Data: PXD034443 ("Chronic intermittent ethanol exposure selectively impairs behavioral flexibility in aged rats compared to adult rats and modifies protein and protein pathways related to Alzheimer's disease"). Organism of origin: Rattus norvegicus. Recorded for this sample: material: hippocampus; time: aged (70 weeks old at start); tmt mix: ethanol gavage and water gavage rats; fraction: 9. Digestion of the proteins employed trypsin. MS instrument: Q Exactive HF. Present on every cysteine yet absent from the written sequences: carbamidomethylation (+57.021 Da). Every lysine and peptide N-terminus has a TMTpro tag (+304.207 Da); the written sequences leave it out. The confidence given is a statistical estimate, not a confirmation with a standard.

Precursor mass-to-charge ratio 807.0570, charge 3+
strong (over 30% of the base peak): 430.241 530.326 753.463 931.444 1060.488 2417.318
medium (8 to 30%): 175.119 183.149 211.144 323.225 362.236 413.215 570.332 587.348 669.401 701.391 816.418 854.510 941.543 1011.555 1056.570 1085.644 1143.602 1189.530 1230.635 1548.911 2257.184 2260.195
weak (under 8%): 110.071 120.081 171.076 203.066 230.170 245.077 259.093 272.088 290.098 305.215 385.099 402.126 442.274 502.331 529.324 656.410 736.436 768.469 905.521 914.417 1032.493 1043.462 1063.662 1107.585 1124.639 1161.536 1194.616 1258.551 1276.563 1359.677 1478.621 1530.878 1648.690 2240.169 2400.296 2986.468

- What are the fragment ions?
  175.119 -> y1; 430.241 -> y4; 656.410 -> y6; 753.463 -> y7; 854.510 -> y8; 941.543 -> y9; 1056.570 -> y10; 1143.602 -> y11; 1230.635 -> y12; 1359.677 -> y13; 362.236 -> b1; 530.326 -> b3; 587.348 -> b4; 701.391 -> b5; 816.418 -> b6; 931.444 -> b7; 1060.488 -> b8; 1189.530 -> b9; 1276.563 -> b10; 1478.621 -> b12; 413.215 -> y4-17; 736.436 -> y7-17; 914.417 -> b7-17; 1043.462 -> b8-17; 1258.551 -> b10-18; 1648.690 -> b14-18; 502.331 -> a3; 1032.493 -> a8; 1161.536 -> a9; 183.149 -> PL-28 internal; 203.066 -> SD internal; 211.144 -> PL internal; 245.077 -> DE internal; 259.093 -> EE internal; 272.088 -> SSD-18 internal; 290.098 -> SSD internal; 402.126 -> GNDD internal; 305.215 -> tag ion

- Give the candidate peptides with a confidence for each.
  GPAGNDDEESSDSTPLLPSAR
Match probability: 99%

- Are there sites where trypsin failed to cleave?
  Missed sites: 0.

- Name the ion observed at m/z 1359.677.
  That peak, m/z 1359.677, is y13: the last 13 residues (ESSDSTPLLPSAR), charge 1+.